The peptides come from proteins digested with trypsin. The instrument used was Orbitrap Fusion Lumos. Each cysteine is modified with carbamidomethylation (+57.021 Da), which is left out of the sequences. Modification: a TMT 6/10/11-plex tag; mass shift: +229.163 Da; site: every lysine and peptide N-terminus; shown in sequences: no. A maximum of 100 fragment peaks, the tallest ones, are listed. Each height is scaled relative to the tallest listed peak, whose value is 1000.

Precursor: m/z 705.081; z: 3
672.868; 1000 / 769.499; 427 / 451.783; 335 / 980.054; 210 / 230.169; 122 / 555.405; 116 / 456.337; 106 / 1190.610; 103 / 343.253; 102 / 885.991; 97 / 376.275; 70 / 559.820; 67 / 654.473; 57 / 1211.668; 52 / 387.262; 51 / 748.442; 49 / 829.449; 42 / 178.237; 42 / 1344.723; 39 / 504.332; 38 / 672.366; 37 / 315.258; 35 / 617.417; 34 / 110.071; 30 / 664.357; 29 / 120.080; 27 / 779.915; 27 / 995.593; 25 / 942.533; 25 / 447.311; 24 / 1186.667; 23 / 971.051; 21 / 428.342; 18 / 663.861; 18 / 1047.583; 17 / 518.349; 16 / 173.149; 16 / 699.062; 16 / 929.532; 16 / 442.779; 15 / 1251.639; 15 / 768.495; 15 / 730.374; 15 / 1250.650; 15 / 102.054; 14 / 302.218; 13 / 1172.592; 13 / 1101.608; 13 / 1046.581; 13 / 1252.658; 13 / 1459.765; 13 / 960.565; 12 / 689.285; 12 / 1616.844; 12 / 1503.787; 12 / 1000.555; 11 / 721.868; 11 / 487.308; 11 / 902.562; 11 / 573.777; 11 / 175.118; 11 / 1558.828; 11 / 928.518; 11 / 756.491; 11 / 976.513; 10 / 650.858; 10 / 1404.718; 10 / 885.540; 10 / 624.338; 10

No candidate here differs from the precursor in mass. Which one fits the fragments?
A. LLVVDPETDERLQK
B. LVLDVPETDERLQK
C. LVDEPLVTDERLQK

A
Series b and y, matched ions: 23 for A, 18 for B and 11 for C.

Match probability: 99%
Fragment ions: 102.05 = imm E; 230.17 = cleaved tag; 315.26 = a1; 343.25 = b1; 376.28 = y1; 387.26 = y4^2; 428.34 = a2; 442.78 = y5-H2O^2; 451.78 = y5^2; 456.34 = b2; 487.31 = y2-NH3; 504.33 = y2; 555.41 = b3; 559.82 = y7^2; 617.42 = y3; 624.34 = y8^2; 654.47 = b4; 663.86 = y9-H2O^2; 664.36 = y9-NH3^2; 672.87 = y9^2; 721.87 = y10-NH3^2; 730.37 = y10^2; 756.49 = y4-NH3; 769.50 = b5; 779.92 = y11^2; 829.45 = y12^2; 885.54 = y5-NH3; 885.99 = y13^2; 902.56 = y5; 995.59 = b7; 1000.56 = y6-NH3; 1101.61 = y7-NH3; 1211.67 = b9; 1344.72 = y9; 1459.77 = y10; 1558.83 = y11